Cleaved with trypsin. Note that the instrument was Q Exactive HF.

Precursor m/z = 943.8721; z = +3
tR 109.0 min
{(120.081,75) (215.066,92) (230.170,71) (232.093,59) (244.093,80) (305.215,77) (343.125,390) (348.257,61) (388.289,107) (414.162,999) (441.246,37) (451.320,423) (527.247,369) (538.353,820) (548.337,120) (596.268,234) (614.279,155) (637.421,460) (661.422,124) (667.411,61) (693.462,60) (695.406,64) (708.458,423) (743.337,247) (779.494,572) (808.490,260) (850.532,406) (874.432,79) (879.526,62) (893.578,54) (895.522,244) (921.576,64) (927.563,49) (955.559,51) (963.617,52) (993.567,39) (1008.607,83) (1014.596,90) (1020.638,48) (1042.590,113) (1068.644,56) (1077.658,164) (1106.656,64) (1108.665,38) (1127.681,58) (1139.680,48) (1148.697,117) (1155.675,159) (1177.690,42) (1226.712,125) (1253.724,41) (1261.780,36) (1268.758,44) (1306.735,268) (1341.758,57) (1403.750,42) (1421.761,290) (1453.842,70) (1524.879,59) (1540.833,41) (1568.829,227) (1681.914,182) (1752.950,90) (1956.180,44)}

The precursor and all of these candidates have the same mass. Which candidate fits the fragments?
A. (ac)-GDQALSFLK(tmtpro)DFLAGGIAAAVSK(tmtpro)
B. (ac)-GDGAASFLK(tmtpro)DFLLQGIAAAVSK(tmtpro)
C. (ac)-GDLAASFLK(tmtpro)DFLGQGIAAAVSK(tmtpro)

Candidate A.

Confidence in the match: confident
Matched peaks:
immonium F 120.081
b2 215.066
int(DQ) 244.093
tag ion 305.215
b3 343.125
b4 414.162
y1 451.320
b5 527.247
y2 538.353
int(K(tmtpro)D) 548.337
b6-H2O 596.268
b6 614.279
y3 637.421
int(LK(tmtpro)D) 661.422
int(FLK(tmtpro)) 693.462
int(K(tmtpro)DF) 695.406
y4 708.458
b7-H2O 743.337
y5 779.494
int(FLK(tmtpro)D) 808.490
y6 850.532
b8 874.432
y7 963.617
y8 1020.638
y9 1077.658
y16²⁺ 1108.665
y10 1148.697
y11 1261.780
b9 1306.735
b10-H2O 1403.750
b10 1421.761
a11 1540.833
b11 1568.829
b12 1681.914
b13 1752.950
y14 1956.180